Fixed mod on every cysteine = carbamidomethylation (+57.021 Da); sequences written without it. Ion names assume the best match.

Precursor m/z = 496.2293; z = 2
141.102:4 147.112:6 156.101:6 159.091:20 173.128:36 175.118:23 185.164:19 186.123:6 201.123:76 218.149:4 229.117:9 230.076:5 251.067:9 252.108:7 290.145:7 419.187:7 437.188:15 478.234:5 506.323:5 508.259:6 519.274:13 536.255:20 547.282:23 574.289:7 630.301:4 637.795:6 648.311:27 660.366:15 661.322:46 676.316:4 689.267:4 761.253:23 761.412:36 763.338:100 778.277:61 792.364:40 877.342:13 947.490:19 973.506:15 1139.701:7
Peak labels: 175.12 is y(1) +R, 519.27 is y(4) +CAL, 648.31 is y(5) +E, 763.34 is y(6) +D, 229.12 is b(2) +DI, 630.30 is y(5)-18, 201.12 is a(2)
Interpretation: DIDECALR (99%)
Mods: only the fixed ones
Chemical formula: C39H66N12O16S
Precursor mass error: +0.0 ppm
Explained intensity: 33%
From protein: Protein kinase C-binding protein NELL1 (NELL1, Q92832)
Organism: Homo sapiens
Measured neutral mass: 990.444 Da
Residues the ladder does not order: D1-I2, C5-L7

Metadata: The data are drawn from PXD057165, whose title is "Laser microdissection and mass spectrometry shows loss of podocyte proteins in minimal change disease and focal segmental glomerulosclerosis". Biological source: Homo sapiens. The proteins had been digested by trypsin. Spectrometer: Q Exactive.